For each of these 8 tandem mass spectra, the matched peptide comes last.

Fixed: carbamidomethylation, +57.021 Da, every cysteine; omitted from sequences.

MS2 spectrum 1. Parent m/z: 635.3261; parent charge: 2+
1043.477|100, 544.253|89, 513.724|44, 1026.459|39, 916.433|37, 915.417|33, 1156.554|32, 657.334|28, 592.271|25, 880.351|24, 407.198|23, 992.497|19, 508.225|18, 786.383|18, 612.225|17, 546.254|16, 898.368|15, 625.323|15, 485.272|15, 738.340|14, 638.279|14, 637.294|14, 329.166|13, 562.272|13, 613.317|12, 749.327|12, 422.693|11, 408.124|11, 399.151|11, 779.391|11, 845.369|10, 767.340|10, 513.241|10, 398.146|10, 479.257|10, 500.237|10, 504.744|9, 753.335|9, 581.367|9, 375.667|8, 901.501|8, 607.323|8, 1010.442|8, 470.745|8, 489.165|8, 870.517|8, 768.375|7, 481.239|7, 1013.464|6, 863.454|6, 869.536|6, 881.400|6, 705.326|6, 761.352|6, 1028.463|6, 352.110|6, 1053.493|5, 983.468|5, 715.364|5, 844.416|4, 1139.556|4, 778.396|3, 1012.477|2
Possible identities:
#1 LLQEEIHEMK	high, 99%
Theoretical neutral mass: 1268.6435 Da
What each peak is:
1043.477|100 = y(8)+, 544.253|89 = y(4)+, 513.724|44 = y(8)-NH3++, 1026.459|39 = y(8)-NH3+, 916.433|37 = unassigned, 915.417|33 = y(7)+, 1156.554|32 = y(9)+, 657.334|28 = y(5)+, 592.271|25 = unassigned, 880.351|24 = unassigned, 407.198|23 = y(3)+, 992.497|19 = b(8)+, 508.225|18 = unassigned, 786.383|18 = y(6)+, 612.225|17 = unassigned, 546.254|16 = unassigned, 898.368|15 = unassigned, 625.323|15 = unassigned, 485.272|15 = unassigned, 738.340|14 = unassigned, 638.279|14 = unassigned, 637.294|14 = unassigned, 329.166|13 = y(5)++, 562.272|13 = b(9)++, 613.317|12 = b(5)+, 749.327|12 = unassigned, 422.693|11 = unassigned, 408.124|11 = unassigned, 399.151|11 = unassigned, 779.391|11 = unassigned, 845.369|10 = unassigned, 767.340|10 = unassigned, 513.241|10 = y(8)-H2O++, 398.146|10 = internal HEM, 479.257|10 = unassigned, 500.237|10 = unassigned, 504.744|9 = unassigned, 753.335|9 = unassigned, 581.367|9 = unassigned, 375.667|8 = unassigned, 901.501|8 = unassigned, 607.323|8 = unassigned, 1010.442|8 = unassigned, 470.745|8 = unassigned, 489.165|8 = unassigned, 870.517|8 = unassigned, 768.375|7 = y(6)-H2O+, 481.239|7 = unassigned, 1013.464|6 = unassigned, 863.454|6 = b(7)+, 869.536|6 = unassigned, 881.400|6 = unassigned, 705.326|6 = unassigned, 761.352|6 = unassigned, 1028.463|6 = unassigned, 352.110|6 = unassigned, 1053.493|5 = unassigned, 983.468|5 = unassigned, 715.364|5 = unassigned, 844.416|4 = unassigned, 1139.556|4 = unassigned, 778.396|3 = unassigned, 1012.477|2 = unassigned

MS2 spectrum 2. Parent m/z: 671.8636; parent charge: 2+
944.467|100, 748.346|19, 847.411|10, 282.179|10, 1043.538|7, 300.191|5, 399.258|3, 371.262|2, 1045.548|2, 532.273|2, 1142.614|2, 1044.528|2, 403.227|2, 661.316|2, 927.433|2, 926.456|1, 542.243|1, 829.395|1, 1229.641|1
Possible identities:
#1 LSVVPVSEEEVR	high, 99%
Theoretical neutral mass: 1341.7140 Da
What each peak is:
944.467|100 = y(8)+, 748.346|19 = y(6)+, 847.411|10 = y(7)+, 282.179|10 = b(3)-H2O+, 1043.538|7 = y(9)+, 300.191|5 = b(3)+, 399.258|3 = b(4)+, 371.262|2 = a(4)+, 1045.548|2 = unassigned, 532.273|2 = y(4)+, 1142.614|2 = y(10)+, 1044.528|2 = unassigned, 403.227|2 = y(3)+, 661.316|2 = y(5)+, 927.433|2 = y(8)-NH3+, 926.456|1 = y(8)-H2O+, 542.243|1 = internal PVSEE, 829.395|1 = y(7)-H2O+, 1229.641|1 = y(11)+

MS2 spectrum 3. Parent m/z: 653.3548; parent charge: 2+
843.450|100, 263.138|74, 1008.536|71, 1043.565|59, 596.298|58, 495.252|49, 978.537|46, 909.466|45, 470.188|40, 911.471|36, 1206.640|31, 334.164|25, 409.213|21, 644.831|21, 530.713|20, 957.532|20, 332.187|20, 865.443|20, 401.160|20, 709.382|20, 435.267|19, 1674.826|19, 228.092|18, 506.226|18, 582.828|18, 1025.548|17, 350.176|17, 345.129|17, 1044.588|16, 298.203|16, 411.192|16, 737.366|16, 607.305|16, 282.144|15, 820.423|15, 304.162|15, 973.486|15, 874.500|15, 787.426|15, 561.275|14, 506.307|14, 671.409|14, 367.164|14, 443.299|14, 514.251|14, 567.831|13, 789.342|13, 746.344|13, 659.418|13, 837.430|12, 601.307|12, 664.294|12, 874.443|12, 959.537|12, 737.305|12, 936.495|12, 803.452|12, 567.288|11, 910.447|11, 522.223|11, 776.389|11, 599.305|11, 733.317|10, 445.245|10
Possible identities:
#1 VYSLGDDLKPAK	high, 99%
Theoretical neutral mass: 1304.6976 Da
What each peak is:
843.450|100 = y(8)+, 263.138|74 = b(2)+, 1008.536|71 = unassigned, 1043.565|59 = y(10)+, 596.298|58 = unassigned, 495.252|49 = unassigned, 978.537|46 = unassigned, 909.466|45 = unassigned, 470.188|40 = unassigned, 911.471|36 = unassigned, 1206.640|31 = y(11)+, 334.164|25 = unassigned, 409.213|21 = unassigned, 644.831|21 = parent-NH3++, 530.713|20 = unassigned, 957.532|20 = unassigned, 332.187|20 = unassigned, 865.443|20 = unassigned, 401.160|20 = unassigned, 709.382|20 = unassigned, 435.267|19 = unassigned, 1674.826|19 = unassigned, 228.092|18 = unassigned, 506.226|18 = unassigned, 582.828|18 = unassigned, 1025.548|17 = y(10)-H2O+, 350.176|17 = b(3)+, 345.129|17 = unassigned, 1044.588|16 = unassigned, 298.203|16 = unassigned, 411.192|16 = unassigned, 737.366|16 = unassigned, 607.305|16 = unassigned, 282.144|15 = unassigned, 820.423|15 = unassigned, 304.162|15 = unassigned, 973.486|15 = b(9)-H2O+, 874.500|15 = unassigned, 787.426|15 = unassigned, 561.275|14 = unassigned, 506.307|14 = unassigned, 671.409|14 = y(6)+, 367.164|14 = unassigned, 443.299|14 = y(4)+, 514.251|14 = unassigned, 567.831|13 = unassigned, 789.342|13 = unassigned, 746.344|13 = unassigned, 659.418|13 = unassigned, 837.430|12 = unassigned, 601.307|12 = unassigned, 664.294|12 = unassigned, 874.443|12 = unassigned, 959.537|12 = unassigned, 737.305|12 = unassigned, 936.495|12 = unassigned, 803.452|12 = unassigned, 567.288|11 = unassigned, 910.447|11 = unassigned, 522.223|11 = unassigned, 776.389|11 = unassigned, 599.305|11 = unassigned, 733.317|10 = unassigned, 445.245|10 = b(4)-H2O+

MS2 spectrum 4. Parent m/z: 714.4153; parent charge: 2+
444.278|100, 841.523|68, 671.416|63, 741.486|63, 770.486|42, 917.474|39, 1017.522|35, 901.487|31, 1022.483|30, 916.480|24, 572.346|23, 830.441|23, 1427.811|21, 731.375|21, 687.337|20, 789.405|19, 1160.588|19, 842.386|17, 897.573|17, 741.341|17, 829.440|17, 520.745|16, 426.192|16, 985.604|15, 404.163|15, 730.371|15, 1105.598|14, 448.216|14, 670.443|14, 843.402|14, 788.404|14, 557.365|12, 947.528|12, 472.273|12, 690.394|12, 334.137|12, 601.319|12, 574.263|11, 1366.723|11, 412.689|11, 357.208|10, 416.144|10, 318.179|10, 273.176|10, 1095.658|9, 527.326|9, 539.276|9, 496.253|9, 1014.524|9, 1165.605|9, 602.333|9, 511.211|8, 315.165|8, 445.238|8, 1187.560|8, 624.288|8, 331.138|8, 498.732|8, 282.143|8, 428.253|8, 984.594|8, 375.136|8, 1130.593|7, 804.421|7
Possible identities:
#1 AIMQSGVAIIPSLK	fairly high, 90%
Theoretical neutral mass: 1426.8218 Da
What each peak is:
444.278|100 = y(4)+, 841.523|68 = unassigned, 671.416|63 = unassigned, 741.486|63 = y(7)+, 770.486|42 = unassigned, 917.474|39 = unassigned, 1017.522|35 = unassigned, 901.487|31 = unassigned, 1022.483|30 = unassigned, 916.480|24 = unassigned, 572.346|23 = unassigned, 830.441|23 = unassigned, 1427.811|21 = parent+, 731.375|21 = unassigned, 687.337|20 = b(7)+, 789.405|19 = unassigned, 1160.588|19 = unassigned, 842.386|17 = unassigned, 897.573|17 = y(9)+, 741.341|17 = b(8)-NH3+, 829.440|17 = unassigned, 520.745|16 = unassigned, 426.192|16 = unassigned, 985.604|15 = unassigned, 404.163|15 = unassigned, 730.371|15 = unassigned, 1105.598|14 = unassigned, 448.216|14 = unassigned, 670.443|14 = y(6)+, 843.402|14 = unassigned, 788.404|14 = unassigned, 557.365|12 = y(5)+, 947.528|12 = unassigned, 472.273|12 = unassigned, 690.394|12 = unassigned, 334.137|12 = unassigned, 601.319|12 = unassigned, 574.263|11 = unassigned, 1366.723|11 = unassigned, 412.689|11 = unassigned, 357.208|10 = unassigned, 416.144|10 = unassigned, 318.179|10 = unassigned, 273.176|10 = unassigned, 1095.658|9 = y(11)-NH3+, 527.326|9 = unassigned, 539.276|9 = unassigned, 496.253|9 = unassigned, 1014.524|9 = unassigned, 1165.605|9 = unassigned, 602.333|9 = unassigned, 511.211|8 = unassigned, 315.165|8 = internal SGVA, 445.238|8 = unassigned, 1187.560|8 = unassigned, 624.288|8 = unassigned, 331.138|8 = unassigned, 498.732|8 = unassigned, 282.143|8 = unassigned, 428.253|8 = unassigned, 984.594|8 = y(10)+, 375.136|8 = unassigned, 1130.593|7 = unassigned, 804.421|7 = unassigned

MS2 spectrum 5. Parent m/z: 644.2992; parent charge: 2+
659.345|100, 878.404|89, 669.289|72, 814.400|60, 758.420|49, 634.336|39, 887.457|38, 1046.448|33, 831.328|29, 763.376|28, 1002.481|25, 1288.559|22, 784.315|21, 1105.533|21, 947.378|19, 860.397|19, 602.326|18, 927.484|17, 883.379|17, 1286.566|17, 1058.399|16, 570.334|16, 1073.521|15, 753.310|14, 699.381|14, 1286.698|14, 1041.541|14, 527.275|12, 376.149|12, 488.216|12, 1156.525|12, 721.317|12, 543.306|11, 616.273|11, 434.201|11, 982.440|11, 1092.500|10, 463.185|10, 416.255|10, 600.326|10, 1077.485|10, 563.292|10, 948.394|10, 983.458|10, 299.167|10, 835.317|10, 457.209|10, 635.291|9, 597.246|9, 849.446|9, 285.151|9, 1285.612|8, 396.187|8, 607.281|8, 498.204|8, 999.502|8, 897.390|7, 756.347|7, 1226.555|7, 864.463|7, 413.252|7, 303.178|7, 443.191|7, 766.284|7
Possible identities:
#1 IQVYDPDYM[+15.9949]K	fairly high, 90%
Theoretical neutral mass: 1286.5853 Da
What each peak is:
659.345|100 = unassigned, 878.404|89 = unassigned, 669.289|72 = y(5)+, 814.400|60 = unassigned, 758.420|49 = unassigned, 634.336|39 = unassigned, 887.457|38 = unassigned, 1046.448|33 = y(8)+, 831.328|29 = unassigned, 763.376|28 = unassigned, 1002.481|25 = unassigned, 1288.559|22 = unassigned, 784.315|21 = y(6)+, 1105.533|21 = unassigned, 947.378|19 = y(7)+, 860.397|19 = unassigned, 602.326|18 = unassigned, 927.484|17 = unassigned, 883.379|17 = y(7)-CH4SO+, 1286.566|17 = unassigned, 1058.399|16 = unassigned, 570.334|16 = unassigned, 1073.521|15 = unassigned, 753.310|14 = unassigned, 699.381|14 = unassigned, 1286.698|14 = unassigned, 1041.541|14 = unassigned, 527.275|12 = unassigned, 376.149|12 = unassigned, 488.216|12 = unassigned, 1156.525|12 = unassigned, 721.317|12 = unassigned, 543.306|11 = unassigned, 616.273|11 = unassigned, 434.201|11 = unassigned, 982.440|11 = unassigned, 1092.500|10 = unassigned, 463.185|10 = unassigned, 416.255|10 = unassigned, 600.326|10 = unassigned, 1077.485|10 = b(9)-CH4SO+, 563.292|10 = unassigned, 948.394|10 = unassigned, 983.458|10 = unassigned, 299.167|10 = unassigned, 835.317|10 = unassigned, 457.209|10 = y(3)+, 635.291|9 = parent-H2O++, 597.246|9 = unassigned, 849.446|9 = unassigned, 285.151|9 = unassigned, 1285.612|8 = unassigned, 396.187|8 = unassigned, 607.281|8 = unassigned, 498.204|8 = unassigned, 999.502|8 = unassigned, 897.390|7 = unassigned, 756.347|7 = unassigned, 1226.555|7 = unassigned, 864.463|7 = unassigned, 413.252|7 = unassigned, 303.178|7 = unassigned, 443.191|7 = unassigned, 766.284|7 = unassigned

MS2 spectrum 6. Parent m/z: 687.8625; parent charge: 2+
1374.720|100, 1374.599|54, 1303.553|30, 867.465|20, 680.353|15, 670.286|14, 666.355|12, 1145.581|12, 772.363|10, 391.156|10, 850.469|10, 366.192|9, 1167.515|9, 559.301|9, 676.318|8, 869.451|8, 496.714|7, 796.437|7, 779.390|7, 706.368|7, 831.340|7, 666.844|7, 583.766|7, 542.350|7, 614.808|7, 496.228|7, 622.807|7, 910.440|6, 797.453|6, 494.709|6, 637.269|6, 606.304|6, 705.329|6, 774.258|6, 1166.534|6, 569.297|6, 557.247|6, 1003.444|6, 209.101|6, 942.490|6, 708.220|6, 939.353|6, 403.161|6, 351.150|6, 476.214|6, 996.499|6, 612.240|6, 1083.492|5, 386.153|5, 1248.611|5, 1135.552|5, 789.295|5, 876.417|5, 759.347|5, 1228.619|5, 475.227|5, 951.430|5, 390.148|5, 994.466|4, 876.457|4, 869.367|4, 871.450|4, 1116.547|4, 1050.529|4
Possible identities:
#1 KTFMALNHGLDK	fairly high, 90%
Theoretical neutral mass: 1373.7126 Da
What each peak is:
1374.720|100 = parent+, 1374.599|54 = unassigned, 1303.553|30 = unassigned, 867.465|20 = y(8)+, 680.353|15 = unassigned, 670.286|14 = unassigned, 666.355|12 = unassigned, 1145.581|12 = y(10)+, 772.363|10 = unassigned, 391.156|10 = unassigned, 850.469|10 = unassigned, 366.192|9 = unassigned, 1167.515|9 = unassigned, 559.301|9 = unassigned, 676.318|8 = unassigned, 869.451|8 = unassigned, 496.714|7 = unassigned, 796.437|7 = y(7)+, 779.390|7 = y(7)-NH3+, 706.368|7 = unassigned, 831.340|7 = unassigned, 666.844|7 = unassigned, 583.766|7 = unassigned, 542.350|7 = unassigned, 614.808|7 = b(11)++, 496.228|7 = unassigned, 622.807|7 = unassigned, 910.440|6 = unassigned, 797.453|6 = unassigned, 494.709|6 = unassigned, 637.269|6 = unassigned, 606.304|6 = b(11)-NH3++, 705.329|6 = unassigned, 774.258|6 = unassigned, 1166.534|6 = unassigned, 569.297|6 = y(5)+, 557.247|6 = unassigned, 1003.444|6 = unassigned, 209.101|6 = unassigned, 942.490|6 = unassigned, 708.220|6 = unassigned, 939.353|6 = unassigned, 403.161|6 = unassigned, 351.150|6 = unassigned, 476.214|6 = unassigned, 996.499|6 = unassigned, 612.240|6 = unassigned, 1083.492|5 = unassigned, 386.153|5 = unassigned, 1248.611|5 = unassigned, 1135.552|5 = unassigned, 789.295|5 = unassigned, 876.417|5 = unassigned, 759.347|5 = unassigned, 1228.619|5 = b(11)+, 475.227|5 = unassigned, 951.430|5 = unassigned, 390.148|5 = unassigned, 994.466|4 = unassigned, 876.457|4 = unassigned, 869.367|4 = unassigned, 871.450|4 = unassigned, 1116.547|4 = unassigned, 1050.529|4 = unassigned

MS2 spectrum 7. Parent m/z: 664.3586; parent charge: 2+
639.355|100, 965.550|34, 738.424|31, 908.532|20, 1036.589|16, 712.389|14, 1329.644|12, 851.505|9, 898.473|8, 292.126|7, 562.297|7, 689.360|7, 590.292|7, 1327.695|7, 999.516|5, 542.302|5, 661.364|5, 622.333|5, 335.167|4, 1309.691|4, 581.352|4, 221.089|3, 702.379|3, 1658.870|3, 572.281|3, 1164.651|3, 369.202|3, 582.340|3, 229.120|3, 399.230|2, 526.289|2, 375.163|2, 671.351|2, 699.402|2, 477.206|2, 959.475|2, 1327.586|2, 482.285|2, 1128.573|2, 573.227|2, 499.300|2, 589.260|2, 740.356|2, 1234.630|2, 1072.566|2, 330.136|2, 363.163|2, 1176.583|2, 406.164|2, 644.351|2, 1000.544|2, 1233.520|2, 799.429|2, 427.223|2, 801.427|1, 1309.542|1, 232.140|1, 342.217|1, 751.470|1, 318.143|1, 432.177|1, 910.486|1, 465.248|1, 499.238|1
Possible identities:
#1 YGAAGGLVPGGPGVR	high, 99%
Theoretical neutral mass: 1326.7044 Da
What each peak is:
639.355|100 = y(7)+, 965.550|34 = y(11)+, 738.424|31 = y(8)+, 908.532|20 = y(10)+, 1036.589|16 = y(12)+, 712.389|14 = unassigned, 1329.644|12 = unassigned, 851.505|9 = y(9)+, 898.473|8 = unassigned, 292.126|7 = b(3)+, 562.297|7 = a(7)+, 689.360|7 = b(8)+, 590.292|7 = b(7)+, 1327.695|7 = unassigned, 999.516|5 = unassigned, 542.302|5 = y(6)+, 661.364|5 = a(8)+, 622.333|5 = y(7)-NH3+, 335.167|4 = unassigned, 1309.691|4 = unassigned, 581.352|4 = unassigned, 221.089|3 = b(2)+, 702.379|3 = unassigned, 1658.870|3 = unassigned, 572.281|3 = b(7)-H2O+, 1164.651|3 = y(14)+, 369.202|3 = unassigned, 582.340|3 = unassigned, 229.120|3 = unassigned, 399.230|2 = unassigned, 526.289|2 = unassigned, 375.163|2 = unassigned, 671.351|2 = b(8)-H2O+, 699.402|2 = unassigned, 477.206|2 = b(6)+, 959.475|2 = unassigned, 1327.586|2 = unassigned, 482.285|2 = unassigned, 1128.573|2 = unassigned, 573.227|2 = unassigned, 499.300|2 = unassigned, 589.260|2 = unassigned, 740.356|2 = unassigned, 1234.630|2 = unassigned, 1072.566|2 = unassigned, 330.136|2 = unassigned, 363.163|2 = b(4)+, 1176.583|2 = unassigned, 406.164|2 = unassigned, 644.351|2 = unassigned, 1000.544|2 = unassigned, 1233.520|2 = unassigned, 799.429|2 = unassigned, 427.223|2 = unassigned, 801.427|1 = unassigned, 1309.542|1 = unassigned, 232.140|1 = unassigned, 342.217|1 = unassigned, 751.470|1 = unassigned, 318.143|1 = unassigned, 432.177|1 = unassigned, 910.486|1 = unassigned, 465.248|1 = internal PGGPGV, 499.238|1 = unassigned

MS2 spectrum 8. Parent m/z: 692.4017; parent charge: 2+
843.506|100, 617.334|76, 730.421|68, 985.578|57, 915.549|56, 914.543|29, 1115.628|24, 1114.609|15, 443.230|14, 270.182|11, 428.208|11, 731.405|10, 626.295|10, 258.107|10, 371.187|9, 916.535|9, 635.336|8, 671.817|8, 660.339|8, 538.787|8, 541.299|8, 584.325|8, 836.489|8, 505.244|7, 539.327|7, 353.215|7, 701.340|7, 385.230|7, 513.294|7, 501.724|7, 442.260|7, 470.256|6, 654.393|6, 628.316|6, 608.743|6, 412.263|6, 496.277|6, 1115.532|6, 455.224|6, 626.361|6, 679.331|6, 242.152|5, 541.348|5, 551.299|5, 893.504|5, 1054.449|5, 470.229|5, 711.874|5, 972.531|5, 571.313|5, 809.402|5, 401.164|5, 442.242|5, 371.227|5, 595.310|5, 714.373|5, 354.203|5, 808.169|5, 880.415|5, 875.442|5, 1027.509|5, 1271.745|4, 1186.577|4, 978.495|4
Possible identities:
#1 LGVEAALINTNLR	high, 99%
Theoretical neutral mass: 1382.7882 Da
What each peak is:
843.506|100 = y(7)+, 617.334|76 = y(5)+, 730.421|68 = y(6)+, 985.578|57 = y(9)+, 915.549|56 = unassigned, 914.543|29 = y(8)+, 1115.628|24 = unassigned, 1114.609|15 = y(10)+, 443.230|14 = unassigned, 270.182|11 = b(3)+, 428.208|11 = unassigned, 731.405|10 = unassigned, 626.295|10 = unassigned, 258.107|10 = unassigned, 371.187|9 = unassigned, 916.535|9 = unassigned, 635.336|8 = unassigned, 671.817|8 = unassigned, 660.339|8 = unassigned, 538.787|8 = unassigned, 541.299|8 = b(6)+, 584.325|8 = unassigned, 836.489|8 = unassigned, 505.244|7 = unassigned, 539.327|7 = unassigned, 353.215|7 = unassigned, 701.340|7 = unassigned, 385.230|7 = unassigned, 513.294|7 = unassigned, 501.724|7 = unassigned, 442.260|7 = unassigned, 470.256|6 = b(5)+, 654.393|6 = b(7)+, 628.316|6 = unassigned, 608.743|6 = unassigned, 412.263|6 = unassigned, 496.277|6 = unassigned, 1115.532|6 = unassigned, 455.224|6 = unassigned, 626.361|6 = unassigned, 679.331|6 = unassigned, 242.152|5 = unassigned, 541.348|5 = unassigned, 551.299|5 = unassigned, 893.504|5 = unassigned, 1054.449|5 = unassigned, 470.229|5 = unassigned, 711.874|5 = unassigned, 972.531|5 = unassigned, 571.313|5 = unassigned, 809.402|5 = unassigned, 401.164|5 = unassigned, 442.242|5 = unassigned, 371.227|5 = unassigned, 595.310|5 = unassigned, 714.373|5 = unassigned, 354.203|5 = unassigned, 808.169|5 = unassigned, 880.415|5 = unassigned, 875.442|5 = unassigned, 1027.509|5 = unassigned, 1271.745|4 = unassigned, 1186.577|4 = unassigned, 978.495|4 = unassigned

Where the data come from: The material is from Mus musculus. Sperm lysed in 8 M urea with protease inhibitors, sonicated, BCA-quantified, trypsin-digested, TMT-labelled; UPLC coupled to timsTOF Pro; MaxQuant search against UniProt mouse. The protease used was trypsin. The peptides were measured on timsTOF Pro. These are deconvoluted peaks, so an ion of higher charge, the precursor included, can appear at its 1+ m/z.